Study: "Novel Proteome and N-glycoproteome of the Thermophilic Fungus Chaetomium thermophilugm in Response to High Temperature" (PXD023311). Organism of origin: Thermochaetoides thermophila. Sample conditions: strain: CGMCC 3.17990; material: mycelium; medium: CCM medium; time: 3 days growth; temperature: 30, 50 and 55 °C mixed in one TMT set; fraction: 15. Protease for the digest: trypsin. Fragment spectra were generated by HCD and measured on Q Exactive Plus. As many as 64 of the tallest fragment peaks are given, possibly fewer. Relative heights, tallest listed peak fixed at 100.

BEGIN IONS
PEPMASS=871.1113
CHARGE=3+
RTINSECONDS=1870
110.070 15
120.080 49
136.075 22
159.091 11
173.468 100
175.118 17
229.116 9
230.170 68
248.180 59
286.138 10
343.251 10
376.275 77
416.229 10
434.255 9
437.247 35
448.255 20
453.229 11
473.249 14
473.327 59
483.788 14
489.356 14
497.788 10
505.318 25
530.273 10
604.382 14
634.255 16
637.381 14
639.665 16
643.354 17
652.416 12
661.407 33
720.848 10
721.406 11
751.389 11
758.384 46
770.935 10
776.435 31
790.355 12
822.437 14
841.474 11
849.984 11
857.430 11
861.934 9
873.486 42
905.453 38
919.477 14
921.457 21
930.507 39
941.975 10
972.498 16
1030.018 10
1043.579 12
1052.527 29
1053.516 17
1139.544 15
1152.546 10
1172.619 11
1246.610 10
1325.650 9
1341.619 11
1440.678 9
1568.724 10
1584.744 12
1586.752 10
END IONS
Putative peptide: (+229.16)-DQGIDFFSSNVELGPN(+0.98)GVEK(+229.16)
Reliability: confident
Mods: a TMT 6/10/11-plex tag on the N-terminus, deamidation on N16 and a TMT 6/10/11-plex tag on K20
Formula: C110[13C]8H181N25[15N]2O39
Monoisotopic mass: 2610.3219 Da
Intensity explained: 47%
Backbone bonds with an ion: 16 of 19
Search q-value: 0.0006
Taxon: Chaetomium thermophilum
Precursor neutral mass: 2610.312 Da
Order not shown by the fragments: D1-Q2, S9-V11
Assignments: 376.275 [y1], 230.170 [tag ion], 120.080 [imm. F], 758.384 [b5], 873.486 [y6], 930.507 [y7], 905.453 [b6], 437.247 [y6++], 661.407 [y4], 776.435 [y5], 1052.527 [b7], 505.318 [y2], 643.354 [b4], 1139.544 [b8], 604.382 [y3], 473.249 [b2], 1043.579 [y8], 1172.619 [y9], 1568.724 [b12], 286.138 [GID internal], 530.273 [b3], 229.116 [ID internal]